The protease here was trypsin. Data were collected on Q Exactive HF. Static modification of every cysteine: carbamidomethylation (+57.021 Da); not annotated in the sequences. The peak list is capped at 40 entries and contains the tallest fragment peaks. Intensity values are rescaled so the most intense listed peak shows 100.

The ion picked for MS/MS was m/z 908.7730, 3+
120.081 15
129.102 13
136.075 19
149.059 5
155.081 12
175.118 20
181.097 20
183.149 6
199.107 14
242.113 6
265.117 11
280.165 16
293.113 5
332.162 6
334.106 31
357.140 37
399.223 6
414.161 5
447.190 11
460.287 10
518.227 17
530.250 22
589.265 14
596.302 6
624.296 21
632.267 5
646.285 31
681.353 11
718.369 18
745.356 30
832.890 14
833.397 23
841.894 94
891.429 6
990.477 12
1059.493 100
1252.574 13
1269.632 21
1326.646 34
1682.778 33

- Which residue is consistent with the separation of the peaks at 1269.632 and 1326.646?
  A gap of 57.014 fits glycine (G), residue mass 57.021.

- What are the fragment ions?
  175.118  y1 +R
460.287  y4 +TAL
718.369  y6 +EE
833.397  y7 +D
1059.493  y9 +PE
530.250  y9++
1269.632  y11 +PL
1326.646  y12 +G
1682.778  y16
841.894  y16++
891.429  y17++ +V
990.477  y19++ +PT
334.106  b3 +DAM[+15.9949]
447.190  b4 +I
518.227  b5 +A
589.265  b6 +A
646.285  b7 +G
745.356  b8 +V
832.890  y16-H2O++
681.353  b8-CH4SO
155.081  PG internal
181.097  PT-H2O internal
199.107  PT internal
242.113  PGS internal
332.162  AM[+15.9949]I internal
357.140  PGSD internal
414.161  PGSDG internal

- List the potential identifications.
  DAM[+15.9949]IAAGVPTVPGSDGPLPEDEETALR
Estimated probability: 0.99

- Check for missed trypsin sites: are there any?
  Zero missed sites.

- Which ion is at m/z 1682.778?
  m/z 1682.778 corresponds to y16, i.e. the last 16 residues (PGSDGPLPEDEETALR), charge 1+.

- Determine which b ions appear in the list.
  b3, b4, b5, b6, b7 and b8.